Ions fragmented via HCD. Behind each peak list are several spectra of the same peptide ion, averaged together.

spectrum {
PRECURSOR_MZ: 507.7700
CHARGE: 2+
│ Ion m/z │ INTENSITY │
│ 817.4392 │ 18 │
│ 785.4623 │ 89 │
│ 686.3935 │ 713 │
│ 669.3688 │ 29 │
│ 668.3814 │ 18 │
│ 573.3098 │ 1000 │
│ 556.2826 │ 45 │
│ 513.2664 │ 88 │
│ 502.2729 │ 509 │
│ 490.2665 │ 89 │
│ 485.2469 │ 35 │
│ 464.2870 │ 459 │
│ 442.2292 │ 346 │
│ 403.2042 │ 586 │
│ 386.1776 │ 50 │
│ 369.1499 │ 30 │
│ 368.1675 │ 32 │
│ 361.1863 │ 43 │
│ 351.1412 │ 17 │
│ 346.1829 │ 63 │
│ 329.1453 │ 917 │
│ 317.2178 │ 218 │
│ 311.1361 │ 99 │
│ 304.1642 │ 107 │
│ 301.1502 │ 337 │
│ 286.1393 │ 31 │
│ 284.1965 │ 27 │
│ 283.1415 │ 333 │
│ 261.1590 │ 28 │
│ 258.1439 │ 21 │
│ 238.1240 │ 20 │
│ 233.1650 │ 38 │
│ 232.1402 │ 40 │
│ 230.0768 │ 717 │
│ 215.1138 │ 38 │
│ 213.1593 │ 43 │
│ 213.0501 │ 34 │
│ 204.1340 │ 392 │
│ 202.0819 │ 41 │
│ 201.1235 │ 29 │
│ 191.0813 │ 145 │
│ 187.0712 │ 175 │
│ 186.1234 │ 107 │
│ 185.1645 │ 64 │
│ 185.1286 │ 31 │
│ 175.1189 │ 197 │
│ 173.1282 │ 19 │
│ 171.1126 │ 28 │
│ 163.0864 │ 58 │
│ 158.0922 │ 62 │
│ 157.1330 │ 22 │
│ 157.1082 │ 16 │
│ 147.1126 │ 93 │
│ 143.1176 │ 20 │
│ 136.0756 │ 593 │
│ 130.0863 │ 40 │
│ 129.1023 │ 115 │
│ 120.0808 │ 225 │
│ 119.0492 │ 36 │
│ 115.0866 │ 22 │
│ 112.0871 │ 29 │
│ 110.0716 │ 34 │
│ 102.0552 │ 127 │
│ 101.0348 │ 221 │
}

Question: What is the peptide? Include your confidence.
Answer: (+43.01)-GEVLAVGNGR
Reliability: near certain, 99%
Other possibilities: n/a

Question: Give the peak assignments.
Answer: 101.0348: b1, 102.0552: immonium E, 112.0871: immonium R-NH3, 143.1176: int AV-CO, 157.1082: y1-H2O, 157.1330: int LA-CO, 158.0922: y1-NH3, 171.1126: int AV, 175.1189: y1, 185.1286: int LA, 185.1645: int VL-CO, 202.0819: a2, 213.1593: int VL, 215.1138: y2-NH3, 230.0768: b2, 232.1402: y2, 284.1965: int VLA, 301.1502: a3, 311.1361: b3-H2O, 329.1453: b3, 346.1829: y3, 386.1776: y4-NH3, 403.2042: y4, 442.2292: b4, 485.2469: y5-NH3, 502.2729: y5, 513.2664: b5, 556.2826: y6-NH3, 573.3098: y6, 686.3935: y7, 785.4623: y8

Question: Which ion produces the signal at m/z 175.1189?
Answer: The peak at m/z 175.1189 is y1: the last residue (R), charge 1+.

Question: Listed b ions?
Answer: b1, b2, b3, b4 and b5.

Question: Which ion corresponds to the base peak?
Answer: It is y6 at m/z 573.3098: the last 6 residues (AVGNGR), charge 1+.

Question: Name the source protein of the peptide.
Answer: Co-chaperonin GroES (groES, P0A6F9), residues 38 to 47.